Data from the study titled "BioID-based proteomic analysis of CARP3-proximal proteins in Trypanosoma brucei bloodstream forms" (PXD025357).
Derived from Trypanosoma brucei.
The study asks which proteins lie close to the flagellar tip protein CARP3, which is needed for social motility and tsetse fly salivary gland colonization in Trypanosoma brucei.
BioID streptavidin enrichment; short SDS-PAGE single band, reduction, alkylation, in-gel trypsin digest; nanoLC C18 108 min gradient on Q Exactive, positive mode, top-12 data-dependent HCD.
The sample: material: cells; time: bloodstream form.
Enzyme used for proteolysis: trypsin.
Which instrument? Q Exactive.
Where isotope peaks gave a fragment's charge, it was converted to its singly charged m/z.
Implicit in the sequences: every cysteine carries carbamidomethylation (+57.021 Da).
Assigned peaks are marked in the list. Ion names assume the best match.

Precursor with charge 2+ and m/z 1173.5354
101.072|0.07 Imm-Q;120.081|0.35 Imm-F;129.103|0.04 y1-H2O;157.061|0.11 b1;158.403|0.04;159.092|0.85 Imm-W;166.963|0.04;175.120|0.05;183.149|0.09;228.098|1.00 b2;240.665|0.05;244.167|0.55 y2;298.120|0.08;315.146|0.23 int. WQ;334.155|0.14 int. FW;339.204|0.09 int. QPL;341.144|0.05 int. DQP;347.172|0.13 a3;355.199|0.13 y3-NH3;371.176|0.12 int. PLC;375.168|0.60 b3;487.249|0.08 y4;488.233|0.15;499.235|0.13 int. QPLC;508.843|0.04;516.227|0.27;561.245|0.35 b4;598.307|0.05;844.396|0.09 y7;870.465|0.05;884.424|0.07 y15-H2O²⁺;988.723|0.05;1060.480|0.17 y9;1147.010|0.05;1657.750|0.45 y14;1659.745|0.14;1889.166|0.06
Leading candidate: [Formyl]-QAFWQPLCQVSEELDDQPK
Est. probability: 0.90
Also possible: none
Modified residues: formylation on the N-terminus | Chemical formula: C103H152N26O35S | Theoretical neutral mass: 2345.0634 Da | Species: Trypanosoma brucei | Measured neutral mass: 2345.056 Da | Stretches of unproven order: P6-V10, S11-E12, E13-D15, D16-Q17, P18-K19